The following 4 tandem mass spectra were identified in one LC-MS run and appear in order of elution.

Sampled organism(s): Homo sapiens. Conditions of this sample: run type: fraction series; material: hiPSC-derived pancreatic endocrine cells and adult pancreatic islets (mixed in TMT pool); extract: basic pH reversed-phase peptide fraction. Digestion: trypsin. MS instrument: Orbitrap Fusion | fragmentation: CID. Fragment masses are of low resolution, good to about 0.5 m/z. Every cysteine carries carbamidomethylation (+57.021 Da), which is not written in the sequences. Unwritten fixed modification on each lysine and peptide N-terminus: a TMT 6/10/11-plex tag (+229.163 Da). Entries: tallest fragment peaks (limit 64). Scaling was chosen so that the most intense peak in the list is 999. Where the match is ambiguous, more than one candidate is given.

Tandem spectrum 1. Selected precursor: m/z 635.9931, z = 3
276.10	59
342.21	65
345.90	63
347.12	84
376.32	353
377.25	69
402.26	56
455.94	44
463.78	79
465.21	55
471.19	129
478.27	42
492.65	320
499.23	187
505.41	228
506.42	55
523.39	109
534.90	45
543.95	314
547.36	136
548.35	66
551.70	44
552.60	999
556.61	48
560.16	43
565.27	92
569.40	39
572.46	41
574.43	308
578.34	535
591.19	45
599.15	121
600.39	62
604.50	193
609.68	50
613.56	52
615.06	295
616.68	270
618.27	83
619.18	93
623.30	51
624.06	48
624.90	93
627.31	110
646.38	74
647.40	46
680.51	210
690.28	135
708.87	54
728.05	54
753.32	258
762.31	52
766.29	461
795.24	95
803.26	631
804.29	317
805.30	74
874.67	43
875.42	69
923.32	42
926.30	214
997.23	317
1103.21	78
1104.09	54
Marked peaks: 376.32 = y1 +K, 762.31 = y4 +EQE, 552.60 = y7++ +PDE, 690.28 = b5, 402.26 = b6++ +L, 766.29 = b12++, 499.23 = b8-H2O++, 505.41 = y2 or b3, 803.26 = y12++ or b6, 377.25 = y1 13C
Sequence: AM[Oxidation]GQGLPDEEQEK 0.90
Precursor mass error: +1.0 ppm; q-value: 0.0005; Taxon: Homo sapiens

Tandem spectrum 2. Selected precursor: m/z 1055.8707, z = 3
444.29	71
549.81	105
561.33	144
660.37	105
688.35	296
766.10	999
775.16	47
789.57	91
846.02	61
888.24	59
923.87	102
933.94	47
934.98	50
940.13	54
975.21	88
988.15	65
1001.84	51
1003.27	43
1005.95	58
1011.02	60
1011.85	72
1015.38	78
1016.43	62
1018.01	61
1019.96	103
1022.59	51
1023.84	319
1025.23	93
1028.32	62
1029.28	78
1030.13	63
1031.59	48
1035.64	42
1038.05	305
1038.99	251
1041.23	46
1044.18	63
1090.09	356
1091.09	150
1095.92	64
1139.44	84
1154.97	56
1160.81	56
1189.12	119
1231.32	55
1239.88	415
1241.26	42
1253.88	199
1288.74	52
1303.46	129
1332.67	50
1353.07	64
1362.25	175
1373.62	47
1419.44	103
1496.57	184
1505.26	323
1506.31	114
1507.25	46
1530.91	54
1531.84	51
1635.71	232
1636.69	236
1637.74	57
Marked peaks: 561.33 = y3 +GQK, 660.37 = y4 +V, 789.57 = y5 +E, 1530.91 = y10, 766.10 = y10++, 923.87 = y13++ +SND, 988.15 = y14++ +Q, 1160.81 = y17++ +EDT, 1239.88 = y19++ +SA, 1419.44 = y22++ +DED, 444.29 = b2 +VD, 688.35 = b4 +ED, 1635.71 = b13, 1090.09 = b16++ +GKE, 1139.44 = b17++ +V, 1189.12 = b18++ +V, 1253.88 = b19++ +E, 1303.46 = b20++ +V, 1531.84 = y10 13C, 1636.69 = b13 13C
Sequence: VDEDSAEDTQSNDGKEVVEVGQK 0.99
Precursor mass error: -0.8 ppm; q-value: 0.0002; Taxon: Homo sapiens

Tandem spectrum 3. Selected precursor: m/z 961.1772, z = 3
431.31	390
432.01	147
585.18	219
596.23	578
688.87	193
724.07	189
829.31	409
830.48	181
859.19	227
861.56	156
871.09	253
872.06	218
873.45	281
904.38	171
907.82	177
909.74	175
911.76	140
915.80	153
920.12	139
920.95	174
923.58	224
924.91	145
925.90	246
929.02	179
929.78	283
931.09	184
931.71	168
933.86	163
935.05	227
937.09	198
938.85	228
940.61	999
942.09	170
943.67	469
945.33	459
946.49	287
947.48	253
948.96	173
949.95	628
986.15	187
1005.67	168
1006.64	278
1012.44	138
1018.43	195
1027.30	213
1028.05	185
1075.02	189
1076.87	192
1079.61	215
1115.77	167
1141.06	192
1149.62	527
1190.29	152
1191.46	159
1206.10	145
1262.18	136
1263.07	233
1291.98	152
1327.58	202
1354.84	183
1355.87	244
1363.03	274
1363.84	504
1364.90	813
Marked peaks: 861.56 = y3 +KQK, 431.31 = y3++, 596.23 = y6++ +LTD, 904.38 = y12++, 1012.44 = y14++ +SE, 1076.87 = y15++ +E, 1141.06 = y16++ +E, 1206.10 = y17++ +E, 1262.18 = y18++ +I, 688.87 = b10++ or y8++
Sequence: EIEEESETTVEADLTDKQK 0.90
Precursor mass error: +1.3 ppm; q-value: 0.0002; Taxon: Homo sapiens

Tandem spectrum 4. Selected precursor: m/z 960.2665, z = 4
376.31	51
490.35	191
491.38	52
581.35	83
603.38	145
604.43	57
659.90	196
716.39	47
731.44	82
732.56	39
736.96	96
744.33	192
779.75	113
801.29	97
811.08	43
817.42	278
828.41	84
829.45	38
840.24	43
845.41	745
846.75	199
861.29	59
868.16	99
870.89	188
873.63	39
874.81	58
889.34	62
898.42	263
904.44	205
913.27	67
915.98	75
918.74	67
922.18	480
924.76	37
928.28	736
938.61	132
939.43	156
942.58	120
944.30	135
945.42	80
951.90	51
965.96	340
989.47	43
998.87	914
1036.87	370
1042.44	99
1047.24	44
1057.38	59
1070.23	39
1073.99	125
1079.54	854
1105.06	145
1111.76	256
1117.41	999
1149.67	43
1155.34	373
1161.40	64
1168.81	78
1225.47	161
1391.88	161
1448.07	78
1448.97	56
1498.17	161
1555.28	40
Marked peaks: 376.31 = y1 +K, 490.35 = y2 +N, 603.38 = y3 +L, 731.44 = y4 +Q, 944.30 = y6 +VN, 1057.38 = y7 +L, 873.63 = y13++, 1073.99 = y17++, 1117.41 = y18++ +S, 716.39 = b2 +EK, 659.90 = b5++ +EKD, 846.75 = b9++, 874.81 = b10++ +G, 1047.24 = b13++ +SQE, 1105.06 = b14++ +D, 736.96 = b14+++, 1168.81 = b15++ +Q, 1225.47 = b16++ +L, 904.44 = b18+++ +CT, 1079.54 = b23+++, 1155.34 = b25+++ +LN, 817.42 = a3, 828.41 = b3-NH3 or y5-NH3, 845.41 = y5 or b3, 998.87 = y23+++ or b21+++, 491.38 = y2 13C, 604.43 = y3 13C, 732.56 = y4 13C, 945.42 = y6 13C
Sequence: EKEKDGETSGSQEDQLCTALVNQLNK 0.99
Precursor mass error: +3.4 ppm; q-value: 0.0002; Taxon: Homo sapiens